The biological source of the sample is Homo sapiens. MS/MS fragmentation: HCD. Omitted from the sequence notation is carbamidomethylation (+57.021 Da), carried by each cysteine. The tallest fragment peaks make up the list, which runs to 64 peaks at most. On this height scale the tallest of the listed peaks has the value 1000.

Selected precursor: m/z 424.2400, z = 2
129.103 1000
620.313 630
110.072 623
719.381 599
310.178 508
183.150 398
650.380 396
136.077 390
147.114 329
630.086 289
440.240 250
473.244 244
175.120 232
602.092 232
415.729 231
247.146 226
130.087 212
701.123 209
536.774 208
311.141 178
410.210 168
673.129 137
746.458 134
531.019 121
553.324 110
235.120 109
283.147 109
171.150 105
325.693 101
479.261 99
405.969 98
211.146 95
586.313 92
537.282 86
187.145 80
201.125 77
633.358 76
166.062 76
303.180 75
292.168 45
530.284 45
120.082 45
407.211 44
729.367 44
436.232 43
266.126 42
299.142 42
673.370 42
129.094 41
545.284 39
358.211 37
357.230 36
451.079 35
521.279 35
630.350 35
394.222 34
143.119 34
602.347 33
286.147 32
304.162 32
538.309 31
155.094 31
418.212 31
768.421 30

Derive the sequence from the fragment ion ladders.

Precursor: m/z 424.2400; charge: 2+; neutral mass: 846.465 Da.

The y ions, taken from the C-terminus, build up from water plus a proton (19.018):
y1 147.114: +128.096 = K
y2 310.178: +163.064 = Y
y3 473.244: +163.066 = Y
y4 620.313: +147.069 = F
y5 719.381: +99.068 = V
Delta mass, final y ion to intact peptide (MH+): 128.09 = K

KVFYYK matches; calculated mass 846.464 Da.

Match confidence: 0.90
Matched peaks: y1-H2O (129.103), y4 (620.313), y5 (719.381), y2 (310.178), imm. Y (136.077), y1 (147.114), y3 (473.244), precursor-NH3^2 (415.729), y1-NH3 (130.087), internal VFY (410.210), b2-NH3 (211.146), y2-H2O (292.168), imm. F (120.082), b3-NH3 (358.211), b3-H2O (357.230), b4-NH3 (521.279), b4 (538.309)